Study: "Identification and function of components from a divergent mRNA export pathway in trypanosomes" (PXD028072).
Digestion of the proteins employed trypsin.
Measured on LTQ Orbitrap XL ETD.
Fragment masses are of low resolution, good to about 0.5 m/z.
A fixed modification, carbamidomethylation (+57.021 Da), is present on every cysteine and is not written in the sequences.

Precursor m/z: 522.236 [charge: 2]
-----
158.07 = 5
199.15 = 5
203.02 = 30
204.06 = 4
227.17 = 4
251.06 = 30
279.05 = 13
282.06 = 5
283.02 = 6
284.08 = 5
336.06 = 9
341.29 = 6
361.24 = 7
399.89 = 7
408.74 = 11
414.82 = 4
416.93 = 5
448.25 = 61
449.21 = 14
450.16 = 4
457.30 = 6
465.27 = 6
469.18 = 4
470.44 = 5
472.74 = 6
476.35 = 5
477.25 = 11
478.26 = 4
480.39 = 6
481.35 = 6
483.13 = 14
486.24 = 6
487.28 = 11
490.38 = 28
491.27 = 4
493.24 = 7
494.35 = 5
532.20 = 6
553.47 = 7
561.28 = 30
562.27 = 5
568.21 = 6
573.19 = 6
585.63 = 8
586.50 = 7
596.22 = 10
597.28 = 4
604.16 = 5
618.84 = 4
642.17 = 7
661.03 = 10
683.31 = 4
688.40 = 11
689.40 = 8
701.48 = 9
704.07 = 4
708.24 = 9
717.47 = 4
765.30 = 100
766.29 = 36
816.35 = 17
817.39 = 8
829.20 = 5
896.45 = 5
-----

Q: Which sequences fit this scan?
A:
1) FMGM(ox)ISADR (0.99)

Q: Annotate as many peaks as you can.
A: y1-NH3 = 158.07, a2 = 251.06, b2 = 279.05, b3 = 336.06, y3 = 361.24, y4 = 448.25, y4 13C = 449.21, b4 = 483.13, y5 = 561.28, y5 13C = 562.27, a5 = 568.21, b5 = 596.22, b5 13C = 597.28, b6 = 683.31, y6 = 708.24, y7 = 765.30, y7 13C = 766.29, y8 = 896.45